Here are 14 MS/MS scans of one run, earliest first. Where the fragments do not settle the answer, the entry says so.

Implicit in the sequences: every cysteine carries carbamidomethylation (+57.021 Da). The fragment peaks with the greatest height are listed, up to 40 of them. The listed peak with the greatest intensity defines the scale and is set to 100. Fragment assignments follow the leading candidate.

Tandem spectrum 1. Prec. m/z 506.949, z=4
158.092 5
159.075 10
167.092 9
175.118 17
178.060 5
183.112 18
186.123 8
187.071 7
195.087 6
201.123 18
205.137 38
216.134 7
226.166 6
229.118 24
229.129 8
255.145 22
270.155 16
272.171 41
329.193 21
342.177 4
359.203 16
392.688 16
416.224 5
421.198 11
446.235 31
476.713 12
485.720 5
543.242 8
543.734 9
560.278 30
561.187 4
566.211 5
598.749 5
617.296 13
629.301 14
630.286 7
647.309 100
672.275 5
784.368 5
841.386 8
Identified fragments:
y1 +R	175.118
y2 +P	272.171
y3 +S	359.203
y4 +S	446.235
y5 +N	560.278
y6 +S	647.309
y7 +H	784.368
y7++	392.688
y8 +G	841.386
y8++	421.198
y9++ +E	485.720
y12++ +EED	672.275
y1-NH3	158.092
y2-NH3	255.145
y3-NH3	342.177
y6-H2O	629.301
y6-NH3	630.286
y9-H2O++	476.713
y11-H2O++	598.749
int AS	159.075
int GH-CO	167.092
int EG	187.071
int GH	195.087
int SK	216.134
Putative IDs:
* IDASKNEEDEGHSNSSPR, carrying an iron(III) ion in place of three protons (+52.911 Da) at an undetermined site, probability 0.90
Source protein: Heterogeneous nuclear ribonucleoprotein D0 (Hnrnpd, Q60668)

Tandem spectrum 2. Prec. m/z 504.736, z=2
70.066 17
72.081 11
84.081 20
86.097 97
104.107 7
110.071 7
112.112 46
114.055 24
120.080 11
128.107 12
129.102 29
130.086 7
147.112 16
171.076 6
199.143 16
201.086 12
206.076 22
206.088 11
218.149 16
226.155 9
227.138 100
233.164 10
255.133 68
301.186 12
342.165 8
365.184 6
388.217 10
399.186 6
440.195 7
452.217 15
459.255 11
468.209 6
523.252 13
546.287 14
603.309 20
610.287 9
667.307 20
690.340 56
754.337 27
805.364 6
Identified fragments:
y1 +K	147.112
y2 +A	218.149
y3 +M(ox)	365.184
y4 +S	452.217
y5 +A	523.252
y6 +S	610.287
y7 +G	667.307
y8 +S	754.337
b2 +(+26)-LD	255.133
b3 +S	342.165
b4 +G	399.186
y1-H2O	129.102
y1-NH3	130.086
y3-CH4SO	301.186
y4-CH4SO	388.217
y5-CH4SO	459.255
y6-CH4SO	546.287
y7-CH4SO	603.309
y8-CH4SO	690.340
y9-CH4SO	805.364
b5-H2O	468.209
a1	112.112
a2	227.138
Imm-K-NH3	84.081
Imm-L/I	86.097
Putative IDs:
* (+26)-LDSGSASM(ox)AK, probability 0.90
Modified residues: an acetaldehyde adduct on the N-terminus and oxidation on M8; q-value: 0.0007; Source protein: Long-chain specific acyl-CoA dehydrogenase, mitochondrial (Acadl, P51174); Order not fixed by the main ion series: L1-D2

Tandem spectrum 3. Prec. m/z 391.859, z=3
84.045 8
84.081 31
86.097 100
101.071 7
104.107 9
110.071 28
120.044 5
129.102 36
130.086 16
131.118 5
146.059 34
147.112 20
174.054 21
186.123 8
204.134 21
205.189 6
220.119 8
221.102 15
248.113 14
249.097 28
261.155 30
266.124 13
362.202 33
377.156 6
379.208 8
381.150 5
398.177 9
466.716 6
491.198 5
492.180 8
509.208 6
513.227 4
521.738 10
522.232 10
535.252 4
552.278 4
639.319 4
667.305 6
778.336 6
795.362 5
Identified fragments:
y1 +K	147.112
y2 +G	204.134
y3 +G	261.155
y6 +SGF	552.278
b4	535.252
y1-H2O	129.102
y1-NH3	130.086
y2-H2O	186.123
a1	101.071
Imm-Q-NH3	84.045
Imm-K-NH3	84.081
Putative IDs:
* QKDYSSGFGGK, probability 0.90
Modified residues: none; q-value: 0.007; Source protein: Src substrate cortactin (Cttn, Q60598); Order not fixed by the main ion series: Q1-Y4, S6-F8

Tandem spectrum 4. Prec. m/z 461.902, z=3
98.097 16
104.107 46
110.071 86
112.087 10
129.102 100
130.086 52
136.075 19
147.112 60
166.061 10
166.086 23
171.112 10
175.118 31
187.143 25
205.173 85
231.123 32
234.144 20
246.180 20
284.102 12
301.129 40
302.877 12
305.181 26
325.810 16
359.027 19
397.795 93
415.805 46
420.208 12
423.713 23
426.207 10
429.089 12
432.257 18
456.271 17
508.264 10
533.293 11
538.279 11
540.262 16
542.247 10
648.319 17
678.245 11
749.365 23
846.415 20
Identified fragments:
y1 +K	147.112
y2 +S	234.144
y3 +A	305.181
y4 +D	420.208
y5 +L	533.293
y6 +D	648.319
y7 +T	749.365
y8 +P	846.415
y8++	423.713
b4	538.279
b7++ +PTD	426.207
b9++ +LD	540.262
y1-H2O	129.102
y1-NH3	130.086
a1	98.097
int PTDLD	542.247
Imm-H	110.071
Putative IDs:
* (+26)-VM(ox)KHPTDLDASK, probability 0.80

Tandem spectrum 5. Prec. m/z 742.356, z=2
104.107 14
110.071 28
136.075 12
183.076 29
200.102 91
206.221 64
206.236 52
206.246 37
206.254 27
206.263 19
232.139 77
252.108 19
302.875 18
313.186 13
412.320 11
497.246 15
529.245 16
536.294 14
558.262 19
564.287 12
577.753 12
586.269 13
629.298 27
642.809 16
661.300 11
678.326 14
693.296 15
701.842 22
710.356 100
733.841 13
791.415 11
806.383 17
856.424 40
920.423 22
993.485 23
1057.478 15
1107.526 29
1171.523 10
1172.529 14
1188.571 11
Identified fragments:
y2 +GR	232.139
y6	693.296
y7 +I	806.383
y8 +N	920.423
y9 +H	1057.478
y9++	529.245
y10 +N	1171.523
y10++	586.269
y11++ +I	642.809
b2 +AQ	200.102
b3 +I	313.186
b5 +NH	564.287
b6 +N	678.326
b7 +I	791.415
y5-CH4SO	558.262
y6-CH4SO	629.298
y8-CH4SO	856.424
y9-CH4SO	993.485
y9-CH4SO++	497.246
y10-CH4SO	1107.526
y10-NH3++	577.753
b2-NH3	183.076
b6-NH3	661.300
b11-CH4SO	1188.571
a5	536.294
p-CH4SO++	710.356
p-NH3++	733.841
int NH	252.108
Imm-H	110.071
y10 isotope	1172.529
Putative IDs:
* AQINHNIAM(ox)QN(deam)GR, probability 0.98
Modified residues: oxidation on M9 and deamidation on N11; Source protein: Myozenin-2 (Myoz2, Q9JJW5); Order not fixed by the main ion series: A1-Q2, A8-N11, G12-R13

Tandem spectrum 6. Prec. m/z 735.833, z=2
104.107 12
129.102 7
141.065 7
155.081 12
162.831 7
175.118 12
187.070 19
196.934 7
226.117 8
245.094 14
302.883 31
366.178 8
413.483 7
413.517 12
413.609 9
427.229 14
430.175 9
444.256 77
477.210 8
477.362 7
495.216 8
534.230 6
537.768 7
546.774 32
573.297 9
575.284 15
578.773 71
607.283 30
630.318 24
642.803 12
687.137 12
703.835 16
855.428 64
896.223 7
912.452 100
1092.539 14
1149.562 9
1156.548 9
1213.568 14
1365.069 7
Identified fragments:
y1 +R	175.118
y4 +P(ox)GV	444.256
y5 +E	573.297
y6 +G	630.318
y8 +PQ	855.428
y9 +G	912.452
y11 +PM(ox)	1156.548
y11++	578.773
y12 +G	1213.568
y12++	607.283
y13++ +A	642.803
b2 +GE	187.070
y4-NH3	427.229
y11-CH4SO	1092.539
y11-CH4SO++	546.774
y12-CH4SO	1149.562
y12-CH4SO++	575.284
b6-CH4SO	495.216
p-CH4SO++	703.835
int GP	155.081
int PQ	226.117
int PM(ox)	245.094
int M(ox)GPQ	430.175
Putative IDs:
* GEAGPM(ox)GPQGEP(ox)GVR, probability 0.70

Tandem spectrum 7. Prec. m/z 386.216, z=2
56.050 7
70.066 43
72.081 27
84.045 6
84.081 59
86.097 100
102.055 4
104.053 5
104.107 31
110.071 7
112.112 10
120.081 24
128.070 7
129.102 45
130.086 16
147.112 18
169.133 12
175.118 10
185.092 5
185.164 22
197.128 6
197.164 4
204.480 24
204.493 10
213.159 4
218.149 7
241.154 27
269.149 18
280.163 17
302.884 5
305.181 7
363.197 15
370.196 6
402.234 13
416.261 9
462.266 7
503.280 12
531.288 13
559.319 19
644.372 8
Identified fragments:
y1 +K	147.112
y2 +A	218.149
y3 +S	305.181
y4 +P	402.234
y5 +T	503.280
b2 +(+26)-LE	269.149
b3 +T	370.196
y1-H2O	129.102
y1-NH3	130.086
a1	112.112
a2	241.154
Imm-P	70.066
Imm-E-H2O	84.045
Imm-K-NH3	84.081
Imm-L/I	86.097
Imm-E	102.055
Putative IDs:
* (+26)-LETPSAK, probability 0.85
Modified residues: an acetaldehyde adduct on the N-terminus; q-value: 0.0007; Source protein: Long-chain specific acyl-CoA dehydrogenase, mitochondrial (Acadl, P51174); Order not fixed by the main ion series: L1-E2

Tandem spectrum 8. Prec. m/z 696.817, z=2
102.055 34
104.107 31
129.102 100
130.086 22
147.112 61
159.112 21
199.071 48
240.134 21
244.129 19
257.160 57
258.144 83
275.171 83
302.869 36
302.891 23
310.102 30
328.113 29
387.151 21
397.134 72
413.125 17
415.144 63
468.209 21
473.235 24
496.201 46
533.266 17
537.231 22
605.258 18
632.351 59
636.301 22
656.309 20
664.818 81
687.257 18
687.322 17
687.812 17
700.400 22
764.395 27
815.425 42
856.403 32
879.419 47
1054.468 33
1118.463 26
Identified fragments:
y1 +K	147.112
y2 +Q	275.171
y4 +M(ox)D	537.231
y5 +V	636.301
y6 +K	764.395
y7 +D	879.419
y9++ +SV	533.266
b3 +ESE(-h2o)	328.113
b4 +S	415.144
b8	856.403
b10 +M(ox)D	1118.463
y1-H2O	129.102
y1-NH3	130.086
y2-H2O	257.160
y2-NH3	258.144
y4-CH4SO	473.235
y6-CH4SO	700.400
y7-CH4SO	815.425
b2-H2O	199.071
b3-H2O	310.102
b4-H2O	397.134
b5-H2O	496.201
b10-CH4SO	1054.468
a1	102.055
a4	387.151
p-CH4SO++	664.818
p-H2O++	687.812
int DK	244.129
Putative IDs:
* ESE(-h2o)SVDKVM(ox)DQK, probability 0.50
* E(-h2o)SESVDKVM(ox)DQK, probability 0.20
* ES(-h2o)ESVDKVM(ox)DQK, probability 0.20
Source protein: Heterogeneous nuclear ribonucleoprotein D0 (Hnrnpd, Q60668)

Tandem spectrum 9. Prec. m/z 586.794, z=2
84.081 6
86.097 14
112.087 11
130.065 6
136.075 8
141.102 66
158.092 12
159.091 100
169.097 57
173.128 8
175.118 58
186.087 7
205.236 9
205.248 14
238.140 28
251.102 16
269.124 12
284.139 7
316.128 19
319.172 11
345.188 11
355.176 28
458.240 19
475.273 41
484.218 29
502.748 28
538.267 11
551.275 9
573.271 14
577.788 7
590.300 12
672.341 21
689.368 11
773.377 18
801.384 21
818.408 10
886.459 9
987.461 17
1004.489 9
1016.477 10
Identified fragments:
y1 +R	175.118
y4 +SGR	475.273
y5 +D	590.300
y6 +V	689.368
y6++	345.188
y7 +E	818.408
y8 +W	1004.489
y8++	502.748
y9++ +A	538.267
b2 +(+26)-AA	169.097
b3 +W	355.176
b4 +E	484.218
y1-NH3	158.092
y5-NH3	573.271
y6-NH3	672.341
y7-NH3	801.384
y8-NH3	987.461
a2	141.102
p-H2O++	577.788
int WE	316.128
Imm-R-NH3	112.087
Imm-W	159.091
Putative IDs:
* (+26)-AAWEVDSGRR, probability 0.90
Modified residues: an acetaldehyde adduct on the N-terminus; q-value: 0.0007; Source protein: Medium-chain specific acyl-CoA dehydrogenase, mitochondrial (Acadm, P45952); Order not fixed by the main ion series: S7-R9

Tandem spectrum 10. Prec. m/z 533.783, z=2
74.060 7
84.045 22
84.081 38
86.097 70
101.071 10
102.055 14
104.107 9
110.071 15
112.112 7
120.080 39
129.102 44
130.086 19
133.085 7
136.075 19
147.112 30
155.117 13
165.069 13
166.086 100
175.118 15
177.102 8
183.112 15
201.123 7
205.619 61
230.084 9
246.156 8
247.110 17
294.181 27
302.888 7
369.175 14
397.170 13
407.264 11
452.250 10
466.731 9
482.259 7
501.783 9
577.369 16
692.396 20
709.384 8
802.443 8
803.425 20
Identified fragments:
y1 +K	147.112
y2 +F	294.181
y3 +L	407.264
y5 +GL	577.369
y6 +N(deam)	692.396
b2 +VM(ox)	247.110
y1-H2O	129.102
y1-NH3	130.086
y7-NH3	803.425
b2-CH4SO	183.112
b7-CH4SO	709.384
p-CH4SO++	501.783
Imm-Q-NH3	84.045
Imm-K-NH3	84.081
Imm-L/I	86.097
Imm-Q	101.071
Imm-F	120.080
Putative IDs:
* VM(ox)QN(deam)GLLFK, probability 0.99
Modified residues: oxidation on M2 and deamidation on N4; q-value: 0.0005; Source protein: Glycerol-3-phosphate dehydrogenase 1-like protein (Gpd1l, Q3ULJ0); Order not fixed by the main ion series: V1-M2, G5-L6

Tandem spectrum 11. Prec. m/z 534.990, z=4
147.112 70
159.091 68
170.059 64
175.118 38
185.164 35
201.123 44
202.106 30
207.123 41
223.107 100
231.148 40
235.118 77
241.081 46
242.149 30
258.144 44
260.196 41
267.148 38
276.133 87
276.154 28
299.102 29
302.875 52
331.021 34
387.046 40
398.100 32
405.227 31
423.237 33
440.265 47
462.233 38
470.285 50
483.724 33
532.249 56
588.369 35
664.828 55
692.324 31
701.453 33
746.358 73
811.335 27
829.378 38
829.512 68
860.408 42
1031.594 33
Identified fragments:
y1 +K	147.112
y2 +E	276.154
y3 +W	462.233
y5 +TE	692.324
y6 +H	829.378
y7++ +H	483.724
y8++ +P	532.249
b3 +KFF	423.237
y2-H2O	258.144
y3-NH3++	223.107
b3-H2O	405.227
b4-H2O++	267.148
Imm-W	159.091
Putative IDs:
* KFFQEEVIPHHTEWEK plus an iron(III) ion in place of three protons (+52.911 Da), site not determined, probability 0.90
Source protein: Long-chain specific acyl-CoA dehydrogenase, mitochondrial (Acadl, P51174)

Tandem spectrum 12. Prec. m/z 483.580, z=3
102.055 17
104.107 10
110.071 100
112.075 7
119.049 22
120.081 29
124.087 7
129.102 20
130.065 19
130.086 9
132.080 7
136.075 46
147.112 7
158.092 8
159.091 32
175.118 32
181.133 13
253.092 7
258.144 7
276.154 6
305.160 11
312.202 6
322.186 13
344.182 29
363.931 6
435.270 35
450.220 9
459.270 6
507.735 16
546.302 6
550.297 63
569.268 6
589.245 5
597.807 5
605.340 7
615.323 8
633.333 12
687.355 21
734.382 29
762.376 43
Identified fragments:
y1 +R	175.118
y2 +F	322.186
y3 +I	435.270
y4 +D	550.297
y5 +H	687.355
y5++	344.182
y9++	569.268
b2 +(ac)-RI	312.202
b3 +F	459.270
b4 +S	546.302
b5 +S	633.333
b6 +E	762.376
b7++ +H	450.220
b8++ +D	507.735
y1-NH3	158.092
y2-NH3	305.160
b5-H2O	615.323
a5	605.340
a6	734.382
int HD	253.092
Imm-E	102.055
Imm-H	110.071
Imm-F	120.081
Putative IDs:
* (ac)-RIFSSEHDIFR, probability 0.85
Modified residues: acetylation on the N-terminus; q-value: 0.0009; Source protein: Long-chain specific acyl-CoA dehydrogenase, mitochondrial (Acadl, P51174); Order not fixed by the main ion series: R1-I2

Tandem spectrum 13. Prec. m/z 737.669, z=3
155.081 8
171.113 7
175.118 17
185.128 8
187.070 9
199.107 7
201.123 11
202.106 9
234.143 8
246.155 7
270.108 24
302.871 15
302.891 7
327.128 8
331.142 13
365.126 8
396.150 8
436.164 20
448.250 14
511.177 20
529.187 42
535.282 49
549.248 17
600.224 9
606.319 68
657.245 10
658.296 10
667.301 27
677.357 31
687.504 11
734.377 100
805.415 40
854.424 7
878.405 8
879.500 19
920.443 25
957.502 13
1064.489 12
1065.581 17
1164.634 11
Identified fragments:
y1 +R	175.118
y2 +A	246.155
y4 +TT	448.250
y5 +S	535.282
y6 +A	606.319
y7 +A	677.357
y8 +G	734.377
y9 +A	805.415
y10 +D	920.443
y12 +GS	1064.489
y15++ +PGN(deam)	667.301
b2 +IG	171.113
b3 +C	331.142
b5 +FA	549.248
b8 +LSE	878.405
y15-H2O++	658.296
int PG	155.081
int AL	185.128
int DA	187.070
int LS	201.123
int PGN(deam)	270.108
int PGN(deam)G	327.128
int GCF	365.126
int GCFA	436.164
int PGN(deam)GSD	529.187
Putative IDs:
* IGCFALSEPGN(deam)GSDAGAASTTAR, probability 0.95
Modified residues: deamidation on N11; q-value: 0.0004; Source protein: Short-chain specific acyl-CoA dehydrogenase, mitochondrial (Acads, Q07417); Order not fixed by the main ion series: I1-G2, F4-A5, L6-E8, P9-N11, G12-S13

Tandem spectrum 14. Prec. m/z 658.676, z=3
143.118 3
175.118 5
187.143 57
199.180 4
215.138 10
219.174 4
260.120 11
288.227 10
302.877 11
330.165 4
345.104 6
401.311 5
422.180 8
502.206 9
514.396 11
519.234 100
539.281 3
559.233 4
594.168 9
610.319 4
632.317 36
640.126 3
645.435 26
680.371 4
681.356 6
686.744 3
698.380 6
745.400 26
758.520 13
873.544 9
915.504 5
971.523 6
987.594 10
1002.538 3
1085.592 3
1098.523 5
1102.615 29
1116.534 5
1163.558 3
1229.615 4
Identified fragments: no assignments
Putative IDs: unidentified

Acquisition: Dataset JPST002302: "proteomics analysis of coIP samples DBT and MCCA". The sample was prepared from Mus musculus. Experimental condition: treatment: anti-MCCA antibody pull-down. The protease used was trypsin. Instrument: Q Exactive (fragmentation by HCD).